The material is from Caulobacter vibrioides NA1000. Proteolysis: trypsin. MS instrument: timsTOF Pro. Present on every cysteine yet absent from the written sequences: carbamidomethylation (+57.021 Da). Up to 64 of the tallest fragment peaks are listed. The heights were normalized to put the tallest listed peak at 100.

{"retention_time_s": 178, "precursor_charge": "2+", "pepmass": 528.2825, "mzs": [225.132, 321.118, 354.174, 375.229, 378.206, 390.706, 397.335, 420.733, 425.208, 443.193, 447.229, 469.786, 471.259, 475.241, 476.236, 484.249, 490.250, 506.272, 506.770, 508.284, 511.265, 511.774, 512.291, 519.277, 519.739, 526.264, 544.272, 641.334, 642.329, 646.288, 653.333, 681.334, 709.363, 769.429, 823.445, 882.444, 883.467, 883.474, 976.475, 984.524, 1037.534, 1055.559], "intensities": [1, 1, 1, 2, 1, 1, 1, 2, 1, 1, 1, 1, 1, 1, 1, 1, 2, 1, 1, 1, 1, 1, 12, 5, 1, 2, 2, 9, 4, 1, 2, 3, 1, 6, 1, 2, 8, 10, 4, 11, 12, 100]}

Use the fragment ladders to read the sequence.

Charge 2+ and m/z 528.2825 put the neutral mass of the precursor at 1054.550 Da.

y series, C-terminal end first, starting from the mass of water plus a proton (19.018):
y? 375.229: +356.211 = residues left unassigned
y? 512.291: +137.062 = H
y? 641.334: +129.043 = E
y? 769.429: +128.095 = K
y? 883.474: +114.045 = N
y? 984.524: +101.050 = T
From the last y ion up to MH+: 71.03 = A

b ladder, starting at 1.007 for a proton, read from the N-terminus:
b? 544.272: +543.265 = residues left unassigned
b? 681.334: +137.062 = H
Whole peptide (MH+, less water) minus the last b ion: 356.21 = residues left unassigned

From these steps alone: ATNKEH[gap 356.211].

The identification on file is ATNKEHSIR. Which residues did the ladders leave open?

356.211 Da is SIR, whose residues add up to 356.217.
Whole peptide: calculated 1054.552 Da, measured 1054.550.

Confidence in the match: very high, 99%
Identified fragments: [(1055.559, "p"), (512.291, "y4"), (984.524, "y8"), (883.474, "y7"), (641.334, "y5"), (769.429, "y6"), (519.277, "p-H2O++"), (681.334, "b6"), (653.333, "a6"), (544.272, "b5"), (375.229, "y3"), (526.264, "b5-H2O"), (484.249, "y8-NH3++")]